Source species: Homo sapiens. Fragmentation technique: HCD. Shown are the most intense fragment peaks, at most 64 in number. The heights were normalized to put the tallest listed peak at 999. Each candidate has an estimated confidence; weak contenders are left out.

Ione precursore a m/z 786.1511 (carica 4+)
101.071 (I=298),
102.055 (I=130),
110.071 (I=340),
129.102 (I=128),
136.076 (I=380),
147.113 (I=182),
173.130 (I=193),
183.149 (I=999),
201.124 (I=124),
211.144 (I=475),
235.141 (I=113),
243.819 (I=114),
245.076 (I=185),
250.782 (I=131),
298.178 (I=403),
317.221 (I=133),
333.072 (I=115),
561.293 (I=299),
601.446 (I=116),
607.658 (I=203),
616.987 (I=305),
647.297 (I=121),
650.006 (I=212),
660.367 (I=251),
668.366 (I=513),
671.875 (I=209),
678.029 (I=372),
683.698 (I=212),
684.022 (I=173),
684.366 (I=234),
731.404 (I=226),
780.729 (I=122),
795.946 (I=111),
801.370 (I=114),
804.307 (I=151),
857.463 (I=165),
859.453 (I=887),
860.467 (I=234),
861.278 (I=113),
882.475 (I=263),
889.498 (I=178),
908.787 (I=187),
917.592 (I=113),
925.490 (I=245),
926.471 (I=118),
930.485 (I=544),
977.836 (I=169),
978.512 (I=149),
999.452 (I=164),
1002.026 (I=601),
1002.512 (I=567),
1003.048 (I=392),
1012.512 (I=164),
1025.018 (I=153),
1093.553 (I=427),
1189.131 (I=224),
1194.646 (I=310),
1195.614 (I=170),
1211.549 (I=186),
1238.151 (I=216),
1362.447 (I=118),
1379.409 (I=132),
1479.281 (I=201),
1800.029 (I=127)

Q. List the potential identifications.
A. PLSLQEVDEQPQHPLHVTYAGAAVDELGK (confidence 0.99)

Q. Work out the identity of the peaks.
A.
- 147.113: y1 +K
- 317.221: y3 +LG
- 561.293: y5 +DE
- 660.367: y6 +V
- 731.404: y7 +A
- 859.453: y9 +GA
- 930.485: y10 +A
- 1093.553: y11 +Y
- 1002.026: y19^2+
- 977.836: y27^3+
- 211.144: b2 +PL
- 298.178: b3 +S
- 668.366: b6 +LQE
- 882.475: b8 +VD
- 616.987: b16^3+
- 650.006: b17^3+ +V
- 1025.018: b18^2+ +T
- 683.698: b18^3+
- 780.729: b21^3+ +YAG
- 129.102: y1-H2O
- 183.149: a2
- 173.130: LS-CO internal
- 201.124: LS internal
- 245.076: DE internal
- 101.071: immonium Q
- 102.055: immonium E
- 110.071: immonium H
- 136.076: immonium Y

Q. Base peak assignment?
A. m/z 183.149 corresponds to a2, i.e. the first 2 residues (PL), charge 1+, minus CO.